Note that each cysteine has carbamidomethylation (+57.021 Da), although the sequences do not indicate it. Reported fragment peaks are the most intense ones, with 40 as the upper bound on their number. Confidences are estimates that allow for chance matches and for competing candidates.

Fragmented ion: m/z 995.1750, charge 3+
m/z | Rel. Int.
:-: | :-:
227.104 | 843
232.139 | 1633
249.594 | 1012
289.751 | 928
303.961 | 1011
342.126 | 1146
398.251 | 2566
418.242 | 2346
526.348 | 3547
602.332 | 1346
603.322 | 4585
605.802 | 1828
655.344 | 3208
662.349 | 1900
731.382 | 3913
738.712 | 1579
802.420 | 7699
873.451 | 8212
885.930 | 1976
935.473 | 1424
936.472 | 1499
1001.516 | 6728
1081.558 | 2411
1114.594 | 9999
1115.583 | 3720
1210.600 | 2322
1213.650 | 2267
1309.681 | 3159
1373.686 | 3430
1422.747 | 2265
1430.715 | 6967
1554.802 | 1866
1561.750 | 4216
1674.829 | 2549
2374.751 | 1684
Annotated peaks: {"y2 +GR": 232.139, "y4 +SV": 418.242, "y6 +GQ": 603.322, "y7 +Q": 731.382, "y8 +A": 802.420, "y9 +A": 873.451, "y10 +Q": 1001.516, "y11 +L": 1114.594, "y12 +V": 1213.650, "y13 +C": 1373.686, "y14 +G": 1430.715, "y15 +M": 1561.750, "y16 +L": 1674.829, "b4": 398.251, "b5 +K": 526.348, "b10": 1081.558, "b11 +E": 1210.600, "b11^2": 605.802, "b12 +V": 1309.681, "b12^2": 655.344, "b13 +L": 1422.747, "b16^2 +MGC": 885.930, "b17^2 +V": 935.473, "internal-PE": 227.104}
Candidate peptides: {"RAGIKPEDVDEVLMGCVLQAAQGQSVGR": "99%"}
Modified residues: only the fixed ones
Mass error: +0.6 ppm
Bond coverage: 17 of 27
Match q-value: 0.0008
Protein match: Acetyl-CoA acetyltransferase (HMP0721_1667, E6MHW2)
Residues: 46-73
Precursor neutral mass: 2982.503 Da

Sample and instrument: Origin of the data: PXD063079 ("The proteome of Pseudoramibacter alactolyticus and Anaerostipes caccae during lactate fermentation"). Organisms in this study: Anaerostipes caccae and Pseudoramibacter alactolyticus. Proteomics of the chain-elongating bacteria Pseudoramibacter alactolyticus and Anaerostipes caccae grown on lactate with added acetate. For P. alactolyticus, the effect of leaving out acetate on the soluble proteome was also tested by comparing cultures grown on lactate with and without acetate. Experimental condition: material: cells; time: mid-exponential phase. Proteins were digested with trypsin. Which instrument and fragmentation? Q Exactive and HCD.